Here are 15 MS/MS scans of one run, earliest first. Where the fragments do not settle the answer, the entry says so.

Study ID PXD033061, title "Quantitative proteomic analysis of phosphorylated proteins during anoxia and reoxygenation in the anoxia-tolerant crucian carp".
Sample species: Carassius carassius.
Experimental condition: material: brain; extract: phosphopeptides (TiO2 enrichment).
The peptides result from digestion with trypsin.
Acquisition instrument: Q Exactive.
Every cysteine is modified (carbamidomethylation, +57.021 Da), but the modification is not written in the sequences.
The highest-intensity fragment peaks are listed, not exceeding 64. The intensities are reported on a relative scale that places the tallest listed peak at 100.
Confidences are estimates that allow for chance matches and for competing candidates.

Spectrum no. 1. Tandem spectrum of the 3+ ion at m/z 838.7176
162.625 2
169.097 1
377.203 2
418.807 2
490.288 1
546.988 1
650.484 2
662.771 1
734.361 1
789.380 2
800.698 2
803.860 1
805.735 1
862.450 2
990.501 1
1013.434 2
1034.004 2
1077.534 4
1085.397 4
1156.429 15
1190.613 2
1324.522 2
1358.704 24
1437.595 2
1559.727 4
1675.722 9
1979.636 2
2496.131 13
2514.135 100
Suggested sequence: DACTHQNEEAPALSQKEDITEK [0.90]
Modifications: only the fixed ones | Chemical formula: C102H164N30O42S | Bond coverage: 10 of 21 | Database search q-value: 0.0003 | Measured neutral mass: 2513.131 Da
Fragment annotation: {"precursor": 2514.14, "y12": 1358.70, "b10": 1156.43, "y9": 1077.53, "b9": 1085.40, "y10": 1190.61, "b13": 1437.60, "b12": 1324.52, "y7": 862.45, "y18++": 1034.00, "y3": 377.20, "y8": 990.50, "b12++": 662.77, "y4": 490.29, "y6": 734.36}

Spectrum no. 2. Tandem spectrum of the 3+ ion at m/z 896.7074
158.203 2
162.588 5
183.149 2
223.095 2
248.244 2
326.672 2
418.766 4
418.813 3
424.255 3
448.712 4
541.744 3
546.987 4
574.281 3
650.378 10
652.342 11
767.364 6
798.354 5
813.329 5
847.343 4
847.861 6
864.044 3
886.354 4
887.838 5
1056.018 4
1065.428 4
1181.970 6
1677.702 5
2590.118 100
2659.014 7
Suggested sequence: KVVNYSQFNES[+79.9663]DDADEDYGREK [0.80]; alternatively KVVNYS[+79.9663]QFNESDDADEDYGREK [0.10]
Measured neutral mass: 2687.100 Da
Fragment annotation under the best match: {"y5": 652.34, "b15-H3PO4++": 847.86, "y6": 767.36, "y20-H3PO4++": 1181.97, "b15-H2O++": 887.84, "b14": 1677.70, "y15-H3PO4++": 886.35, "y7++": 448.71, "y9-NH3": 1065.43, "precursor-H3PO4+++": 864.04, "b4-NH3": 424.26, "y9++": 541.74, "y5++": 326.67}

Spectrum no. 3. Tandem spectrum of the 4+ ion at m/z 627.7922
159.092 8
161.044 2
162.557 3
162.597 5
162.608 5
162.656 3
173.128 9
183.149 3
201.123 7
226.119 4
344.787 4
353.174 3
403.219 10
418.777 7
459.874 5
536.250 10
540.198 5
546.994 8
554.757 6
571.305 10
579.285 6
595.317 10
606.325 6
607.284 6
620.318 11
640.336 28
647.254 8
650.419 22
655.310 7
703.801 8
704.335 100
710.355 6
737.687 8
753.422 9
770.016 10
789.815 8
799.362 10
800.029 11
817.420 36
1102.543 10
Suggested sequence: LSSESHHGGS[+79.9663]PIHWVLPAGM[+15.9949]NAK [0.65]; alternatively LSS[+79.9663]ESHHGGSPIHWVLPAGM[+15.9949]NAK [0.10]; alternatively LSSES[+79.9663]HHGGSPIHWVLPAGM[+15.9949]NAK [0.10]
Measured neutral mass: 2507.140 Da
Fragment annotation under the best match: {"y7": 704.34, "y8": 817.42, "y11++": 620.32, "y21+++": 770.02, "y5": 536.25, "y8-CH4SO": 753.42, "a2": 173.13, "W immonium": 159.09, "b13++": 703.80, "b2": 201.12, "y6": 607.28, "int. PAG": 226.12}

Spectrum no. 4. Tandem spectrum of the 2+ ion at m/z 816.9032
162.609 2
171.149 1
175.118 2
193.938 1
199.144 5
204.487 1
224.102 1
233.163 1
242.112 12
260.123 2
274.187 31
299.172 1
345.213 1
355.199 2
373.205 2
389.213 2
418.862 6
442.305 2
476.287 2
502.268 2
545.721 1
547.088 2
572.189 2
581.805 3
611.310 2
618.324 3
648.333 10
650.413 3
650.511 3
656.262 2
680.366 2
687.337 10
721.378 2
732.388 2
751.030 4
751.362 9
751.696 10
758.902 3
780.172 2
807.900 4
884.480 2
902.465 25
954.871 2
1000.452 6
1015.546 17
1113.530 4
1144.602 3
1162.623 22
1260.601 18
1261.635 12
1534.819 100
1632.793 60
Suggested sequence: ASTIFLSKS[+79.9663]QTDVR [0.60]; alternatively ASTIFLS[+79.9663]KSQTDVR [0.30]
Measured neutral mass: 1631.792 Da
Fragment annotation under the best match: {"precursor": 1632.79, "y2": 274.19, "y8-H3PO4": 902.47, "y10-H3PO4": 1162.62, "y10": 1260.60, "y9-H3PO4": 1015.55, "b3-H2O": 242.11, "b12-H3PO4": 1261.64, "y11++": 687.34, "y8": 1000.45, "precursor-H2O++": 807.90, "y9": 1113.53, "y10-H3PO4++": 581.81, "y5": 618.32, "b3": 260.12, "b4": 373.21, "b5-H2O": 502.27, "b4-H2O": 355.20, "y1": 175.12, "y13-H3PO4++": 732.39, "y3": 389.21, "int. FLSK": 476.29, "a4": 345.21}

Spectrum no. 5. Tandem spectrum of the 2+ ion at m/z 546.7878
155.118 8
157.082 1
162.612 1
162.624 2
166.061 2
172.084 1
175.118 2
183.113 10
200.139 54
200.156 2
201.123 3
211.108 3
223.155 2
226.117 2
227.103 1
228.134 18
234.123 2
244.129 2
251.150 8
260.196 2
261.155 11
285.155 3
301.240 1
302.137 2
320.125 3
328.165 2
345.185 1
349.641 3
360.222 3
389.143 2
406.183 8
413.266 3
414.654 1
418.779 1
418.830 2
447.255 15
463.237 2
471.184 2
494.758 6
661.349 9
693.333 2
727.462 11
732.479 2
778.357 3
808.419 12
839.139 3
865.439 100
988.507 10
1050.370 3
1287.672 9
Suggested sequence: NLGFDVSVNK [0.99]
Modifications: none | Chemical formula: C48H77N13O16 | Bond coverage: 6 of 9 | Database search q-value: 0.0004 | Measured neutral mass: 1091.561 Da
Fragment annotation: {"y8": 865.44, "a2": 200.14, "b2": 228.13, "y4": 447.26, "y7": 808.42, "y2": 261.16, "y6": 661.35, "b3": 285.16, "b2-NH3": 211.11, "y3": 360.22, "int. GFD": 320.13, "y2-NH3": 244.13}

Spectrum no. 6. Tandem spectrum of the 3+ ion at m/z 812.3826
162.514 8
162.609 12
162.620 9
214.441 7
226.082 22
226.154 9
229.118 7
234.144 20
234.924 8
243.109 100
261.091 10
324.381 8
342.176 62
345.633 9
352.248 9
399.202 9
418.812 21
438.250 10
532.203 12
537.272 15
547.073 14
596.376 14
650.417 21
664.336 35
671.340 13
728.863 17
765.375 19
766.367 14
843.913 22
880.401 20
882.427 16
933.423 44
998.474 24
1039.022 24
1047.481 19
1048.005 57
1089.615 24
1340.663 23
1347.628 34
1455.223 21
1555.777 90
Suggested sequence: NQVVEVEAQPKLS[+79.9663]PSGVEDDSK [0.90]
Modifications: phosphorylation on S13 | Chemical formula: C99H164N27O42P | Bond coverage: 5 of 21 | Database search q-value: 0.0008 | Measured neutral mass: 2434.126 Da
Fragment annotation: {"b2": 243.11, "b3": 342.18, "y9": 933.42, "y13-H3PO4": 1340.66, "b15++": 843.91, "b2-NH3": 226.08, "y2": 234.14, "y19++": 1047.48}

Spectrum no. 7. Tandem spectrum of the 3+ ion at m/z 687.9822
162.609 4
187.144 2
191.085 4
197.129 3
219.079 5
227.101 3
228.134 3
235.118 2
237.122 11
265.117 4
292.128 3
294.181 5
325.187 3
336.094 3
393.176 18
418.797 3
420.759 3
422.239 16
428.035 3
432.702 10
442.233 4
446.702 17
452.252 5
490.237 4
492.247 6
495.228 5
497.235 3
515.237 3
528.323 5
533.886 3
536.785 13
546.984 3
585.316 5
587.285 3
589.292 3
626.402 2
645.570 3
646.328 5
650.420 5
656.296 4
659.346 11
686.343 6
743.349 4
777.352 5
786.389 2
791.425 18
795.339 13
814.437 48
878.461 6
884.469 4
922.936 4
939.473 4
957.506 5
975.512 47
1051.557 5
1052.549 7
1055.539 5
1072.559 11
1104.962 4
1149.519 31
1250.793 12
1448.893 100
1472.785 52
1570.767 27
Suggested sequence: SMSPHSVS[+79.9663]PPPSPEIFASK [0.70]; alternatively SMS[+79.9663]PHSVSPPPSPEIFASK [0.10]; alternatively SMSPHS[+79.9663]VSPPPSPEIFASK [0.05]
Measured neutral mass: 2060.925 Da
Fragment annotation under the best match: {"y9": 975.51, "y7": 791.43, "b9-H3PO4++": 446.70, "b8-H3PO4": 795.34, "y10++": 536.79, "y10": 1072.56, "y8": 878.46, "b10-H3PO4++": 495.23, "y10-NH3": 1055.54, "y11++": 585.32, "y4": 452.25, "y9-H2O": 957.51, "b2": 219.08, "a2": 191.09}

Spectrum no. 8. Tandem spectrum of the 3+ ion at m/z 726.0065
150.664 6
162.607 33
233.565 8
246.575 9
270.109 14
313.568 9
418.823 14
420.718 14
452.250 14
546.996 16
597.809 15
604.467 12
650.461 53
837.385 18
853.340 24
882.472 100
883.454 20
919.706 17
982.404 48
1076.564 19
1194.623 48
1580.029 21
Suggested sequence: SRSGS[+79.9663]GLQEPSQPYGISAFK [0.20]; alternatively SRS[+79.9663]GSGLQEPSQPYGISAFK [0.20]; alternatively S[+79.9663]RSGSGLQEPSQPYGISAFK [0.20]
Measured neutral mass: 2174.998 Da
Fragment annotation under the best match: {"y8": 882.47, "b9": 982.40, "y11": 1194.62, "b8": 853.34, "y11++": 597.81, "y4": 452.25}

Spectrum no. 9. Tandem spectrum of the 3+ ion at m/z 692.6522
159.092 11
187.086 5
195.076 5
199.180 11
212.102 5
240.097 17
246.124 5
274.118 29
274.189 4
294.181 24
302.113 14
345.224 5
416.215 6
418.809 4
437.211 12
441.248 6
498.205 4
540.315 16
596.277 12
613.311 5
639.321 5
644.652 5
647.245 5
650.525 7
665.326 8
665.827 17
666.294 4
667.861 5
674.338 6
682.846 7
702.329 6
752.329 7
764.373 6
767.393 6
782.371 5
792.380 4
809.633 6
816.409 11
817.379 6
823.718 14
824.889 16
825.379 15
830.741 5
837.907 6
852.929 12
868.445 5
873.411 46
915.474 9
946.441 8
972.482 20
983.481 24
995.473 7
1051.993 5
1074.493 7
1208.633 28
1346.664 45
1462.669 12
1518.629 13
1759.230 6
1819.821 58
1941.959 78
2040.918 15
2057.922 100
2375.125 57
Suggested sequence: QQGNSVSS[+79.9663]PKDNVDVFFK [0.95]
Modifications: phosphorylation on S8 | Chemical formula: C87H135N24O33P | Bond coverage: 9 of 17 | Measured neutral mass: 2074.935 Da
Fragment annotation: {"y16": 1819.82, "y10": 1208.63, "y8": 983.48, "y2": 294.18, "b2-NH3": 240.10, "y4": 540.32, "y14++": 824.89, "b14-H2O": 1518.63, "y12": 1462.67, "b6-H2O": 596.28, "y12-H3PO4++": 682.85, "b10-H3PO4": 995.47, "y3": 441.25, "y11-H3PO4++": 639.32, "y7": 868.45}

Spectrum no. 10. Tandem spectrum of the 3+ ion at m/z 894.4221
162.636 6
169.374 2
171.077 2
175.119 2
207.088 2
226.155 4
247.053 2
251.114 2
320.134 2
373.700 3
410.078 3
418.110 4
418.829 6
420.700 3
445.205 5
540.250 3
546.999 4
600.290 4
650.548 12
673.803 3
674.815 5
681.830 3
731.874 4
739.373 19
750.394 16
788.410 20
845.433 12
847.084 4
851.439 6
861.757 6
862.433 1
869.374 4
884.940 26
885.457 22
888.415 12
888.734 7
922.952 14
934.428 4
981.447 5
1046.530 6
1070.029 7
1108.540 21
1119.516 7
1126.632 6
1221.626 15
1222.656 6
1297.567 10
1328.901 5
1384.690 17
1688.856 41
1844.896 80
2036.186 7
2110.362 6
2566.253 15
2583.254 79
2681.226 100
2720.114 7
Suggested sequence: SGAQTPKS[+79.9663]PPEHYLQETPLMFSR [0.85]
Modifications: phosphorylation on S8 | Chemical formula: C115H178N31O39PS | Bond coverage: 8 of 22 | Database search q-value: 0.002 | Measured neutral mass: 2680.244 Da
Fragment annotation: {"precursor": 2681.23, "y15": 1844.90, "y9": 1108.54, "b8-H3PO4": 739.37, "y11": 1384.69, "y6": 750.39, "y10": 1221.63, "y15++": 922.95, "precursor-H2O+++": 888.42, "precursor-NH3+++": 888.73, "y18-H3PO4++": 1070.03, "precursor-H3PO4+++": 861.76, "y7": 851.44, "b5": 445.21, "b12-H3PO4++": 600.29, "b13-H3PO4++": 681.83, "y1": 175.12}

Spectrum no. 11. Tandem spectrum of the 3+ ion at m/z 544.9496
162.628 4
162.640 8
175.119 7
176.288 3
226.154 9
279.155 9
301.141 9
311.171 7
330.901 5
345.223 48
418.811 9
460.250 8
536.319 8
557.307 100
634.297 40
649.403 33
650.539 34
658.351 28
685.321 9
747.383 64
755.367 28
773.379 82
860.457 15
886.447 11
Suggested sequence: KPS[+79.9663]LQLLDTPDGLR [0.99]
Modifications: phosphorylation on S3 | Chemical formula: C68H118N19O25P | Bond coverage: 9 of 13 | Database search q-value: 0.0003 | Measured neutral mass: 1631.827 Da
Fragment annotation: {"y5": 557.31, "y7": 773.38, "b6": 747.38, "y3": 345.22, "b5": 634.30, "b6-H3PO4": 649.40, "y6": 658.35, "y7-H2O": 755.37, "b7": 860.46, "y5++": 279.16, "b2": 226.15, "y4": 460.25, "b5-H3PO4": 536.32, "y1": 175.12}

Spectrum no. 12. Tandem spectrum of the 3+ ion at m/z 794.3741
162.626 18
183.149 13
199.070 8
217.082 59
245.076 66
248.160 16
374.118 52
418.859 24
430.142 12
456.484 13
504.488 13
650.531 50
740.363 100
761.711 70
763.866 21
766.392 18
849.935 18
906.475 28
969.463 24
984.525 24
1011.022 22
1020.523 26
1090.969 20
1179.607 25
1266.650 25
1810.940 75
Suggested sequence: DEEVLS[+79.9663]PHKSPLDFNTMLTK [0.85]
Modifications: phosphorylation on S6 | Chemical formula: C101H162N25O37PS | Bond coverage: 7 of 19 | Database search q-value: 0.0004 | Measured neutral mass: 2380.100 Da
Fragment annotation: {"y16-H3PO4": 1810.94, "precursor-H3PO4+++": 761.71, "b2": 245.08, "a2": 217.08, "b3": 374.12, "y10": 1179.61, "y11": 1266.65, "y8": 969.46, "y13++": 766.39, "y2": 248.16}

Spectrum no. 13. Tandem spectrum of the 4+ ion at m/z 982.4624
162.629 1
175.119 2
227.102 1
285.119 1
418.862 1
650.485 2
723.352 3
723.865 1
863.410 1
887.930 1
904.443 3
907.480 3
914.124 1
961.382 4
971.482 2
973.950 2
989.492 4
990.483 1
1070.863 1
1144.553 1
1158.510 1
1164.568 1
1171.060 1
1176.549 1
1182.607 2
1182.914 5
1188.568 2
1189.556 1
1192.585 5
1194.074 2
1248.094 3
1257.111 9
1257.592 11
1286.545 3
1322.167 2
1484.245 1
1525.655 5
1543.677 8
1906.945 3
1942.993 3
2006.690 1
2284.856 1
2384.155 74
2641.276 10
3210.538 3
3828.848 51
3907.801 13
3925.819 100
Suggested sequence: S[+79.9663]QSPTHTAAPEVKEPTEDELRNQIQNWQTQLDR [0.50]; alternatively SQS[+79.9663]PTHTAAPEVKEPTEDELRNQIQNWQTQLDR [0.35]
Measured neutral mass: 3925.820 Da
Fragment annotation under the best match: {"y19": 2384.16, "y21": 2641.28, "y20++": 1257.11, "b14": 1543.68, "b14-H2O": 1525.66, "y19++": 1192.59, "y24+++": 989.49, "b9": 961.38, "b12": 1286.55, "y20-H2O++": 1248.09, "b14-H3PO4++": 723.35, "y1": 175.12, "y15++": 971.48, "y9": 1188.57, "y22+++": 914.12, "b3-H3PO4": 285.12, "b9-H3PO4": 863.41}

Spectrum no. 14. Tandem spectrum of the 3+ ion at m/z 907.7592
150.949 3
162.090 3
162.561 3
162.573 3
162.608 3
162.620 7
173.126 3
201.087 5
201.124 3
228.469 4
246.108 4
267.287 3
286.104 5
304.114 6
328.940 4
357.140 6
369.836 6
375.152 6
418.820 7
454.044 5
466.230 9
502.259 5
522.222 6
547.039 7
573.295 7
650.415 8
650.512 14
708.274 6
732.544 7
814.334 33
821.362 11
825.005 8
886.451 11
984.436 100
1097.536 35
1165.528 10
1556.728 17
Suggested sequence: SSEAFADISSAVTTEQIGLSQSS[+79.9663]PTK [0.60]; alternatively SSEAFADISSAVTTEQIGLSQS[+79.9663]SPTK [0.15]; alternatively SSEAFADISSAVTTEQIGLSQSSPT[+79.9663]K [0.10]
Measured neutral mass: 2720.256 Da
Fragment annotation under the best match: {"y9": 984.44, "y10": 1097.54, "y7": 814.33, "y14": 1556.73, "y9-H3PO4": 886.45, "b8": 821.36, "b12": 1165.53, "b7": 708.27, "b4": 375.15, "b5": 522.22, "b3": 304.11, "b4-H2O": 357.14, "int. EA": 201.09, "b3-H2O": 286.10, "int. SSA": 246.11, "int. IS": 201.12}

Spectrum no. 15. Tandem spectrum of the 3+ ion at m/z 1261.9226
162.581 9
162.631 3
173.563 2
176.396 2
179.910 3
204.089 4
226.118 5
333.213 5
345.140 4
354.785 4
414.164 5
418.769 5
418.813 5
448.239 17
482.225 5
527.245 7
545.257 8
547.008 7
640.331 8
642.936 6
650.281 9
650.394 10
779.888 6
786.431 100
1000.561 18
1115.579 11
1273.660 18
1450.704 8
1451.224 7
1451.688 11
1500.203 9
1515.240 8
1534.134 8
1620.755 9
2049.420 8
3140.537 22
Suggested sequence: GTADSILQSDLSMYYLNKS[+79.9663]VEDGTDTLPQIDSVK [0.20]; alternatively GTADSILQS[+79.9663]DLSMYYLNKSVEDGTDTLPQIDSVK [0.15]; alternatively GTADSILQSDLS[+79.9663]MYYLNKSVEDGTDTLPQIDSVK [0.15]
Measured neutral mass: 3782.746 Da
Fragment annotation under the best match: {"y7": 786.43, "y9": 1000.56, "y12": 1273.66, "y4": 448.24, "y10": 1115.58, "b7-H2O": 640.33, "b6": 545.26, "b6-H2O": 527.25, "y3": 333.21, "b5-H2O": 414.16, "int. PQ": 226.12, "b4": 345.14}